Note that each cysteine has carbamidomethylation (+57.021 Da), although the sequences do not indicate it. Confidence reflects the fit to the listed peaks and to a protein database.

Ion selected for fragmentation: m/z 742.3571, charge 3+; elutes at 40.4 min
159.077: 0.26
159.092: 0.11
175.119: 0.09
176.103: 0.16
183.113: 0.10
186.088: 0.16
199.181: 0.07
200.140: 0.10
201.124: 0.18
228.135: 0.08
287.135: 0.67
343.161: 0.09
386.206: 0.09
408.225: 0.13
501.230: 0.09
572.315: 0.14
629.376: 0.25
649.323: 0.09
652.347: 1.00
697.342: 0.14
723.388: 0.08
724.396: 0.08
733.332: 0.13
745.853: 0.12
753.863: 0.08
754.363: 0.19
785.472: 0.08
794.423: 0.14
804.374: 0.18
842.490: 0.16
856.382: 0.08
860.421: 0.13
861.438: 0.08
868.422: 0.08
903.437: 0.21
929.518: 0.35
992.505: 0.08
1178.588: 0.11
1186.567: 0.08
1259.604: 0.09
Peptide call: unknown
Neutral mass: 2224.049 Da

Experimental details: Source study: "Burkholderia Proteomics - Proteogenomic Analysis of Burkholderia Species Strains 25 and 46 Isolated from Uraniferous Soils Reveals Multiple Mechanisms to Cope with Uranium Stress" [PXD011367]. The sample originates from Burkholderia sp. H5.7(2011). The proteins underwent trypsin digestion. Acquisition instrument: Q Exactive.